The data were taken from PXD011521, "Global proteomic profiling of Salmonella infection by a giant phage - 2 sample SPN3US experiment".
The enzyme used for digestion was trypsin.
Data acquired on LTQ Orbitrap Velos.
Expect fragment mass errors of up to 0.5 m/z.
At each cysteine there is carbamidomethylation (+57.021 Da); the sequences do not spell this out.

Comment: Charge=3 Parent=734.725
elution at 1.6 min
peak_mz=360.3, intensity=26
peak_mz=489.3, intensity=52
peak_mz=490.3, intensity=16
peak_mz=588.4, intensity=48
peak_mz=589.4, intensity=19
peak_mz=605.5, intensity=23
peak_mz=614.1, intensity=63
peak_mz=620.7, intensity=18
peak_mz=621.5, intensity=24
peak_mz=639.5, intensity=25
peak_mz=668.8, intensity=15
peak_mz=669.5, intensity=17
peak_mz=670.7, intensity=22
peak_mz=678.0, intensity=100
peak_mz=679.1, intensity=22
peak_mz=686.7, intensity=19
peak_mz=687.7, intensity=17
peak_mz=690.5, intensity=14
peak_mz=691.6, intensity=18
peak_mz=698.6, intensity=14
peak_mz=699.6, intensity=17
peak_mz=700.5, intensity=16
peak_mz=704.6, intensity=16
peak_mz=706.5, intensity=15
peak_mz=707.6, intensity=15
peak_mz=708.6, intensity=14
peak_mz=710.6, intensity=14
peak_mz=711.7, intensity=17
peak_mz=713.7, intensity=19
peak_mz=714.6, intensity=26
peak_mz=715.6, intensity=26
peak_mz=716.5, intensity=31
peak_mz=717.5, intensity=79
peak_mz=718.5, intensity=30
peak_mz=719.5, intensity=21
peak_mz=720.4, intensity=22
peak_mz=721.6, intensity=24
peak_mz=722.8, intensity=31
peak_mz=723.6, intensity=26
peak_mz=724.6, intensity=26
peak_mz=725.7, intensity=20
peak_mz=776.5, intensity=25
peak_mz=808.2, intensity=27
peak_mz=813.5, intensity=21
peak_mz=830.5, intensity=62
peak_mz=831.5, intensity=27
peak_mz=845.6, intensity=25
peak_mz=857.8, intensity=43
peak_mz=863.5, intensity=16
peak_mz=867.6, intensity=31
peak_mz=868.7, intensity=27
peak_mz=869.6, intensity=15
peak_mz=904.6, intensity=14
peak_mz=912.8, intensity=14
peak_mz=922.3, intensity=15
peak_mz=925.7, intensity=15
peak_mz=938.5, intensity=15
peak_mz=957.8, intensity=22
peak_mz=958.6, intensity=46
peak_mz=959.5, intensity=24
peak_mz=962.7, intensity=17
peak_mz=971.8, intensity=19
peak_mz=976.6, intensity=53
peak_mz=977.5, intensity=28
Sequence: IFTEEGVSIPVTVIEVEANR [99%]
Modified residues: none | Backbone bonds with an ion: 10 of 19 | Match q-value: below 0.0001 | Observed mass: 2201.153 Da
Explained peaks: 678.0 is b13-H2O++, 717.5 is y6+, 614.1 is y11++, 830.5 is y7+, 976.6 is b9+, 489.3 is y4+, 588.4 is y5+, 958.6 is b9-H2O+, 857.8 is b16++, 718.5 is y6+ 13C, 977.5 is b9+ 13C, 831.5 is y7+ 13C, 808.2 is b15++, 360.3 is y3+, 776.5 is b7+, 959.5 is b9-H2O+ 13C, 957.8 is b18++, 670.7 is y12++, 813.5 is y7-NH3+, 971.8 is y18++, 589.4 is y5+ 13C, 490.3 is y4+ 13C, 863.5 is b8+, 922.3 is b17++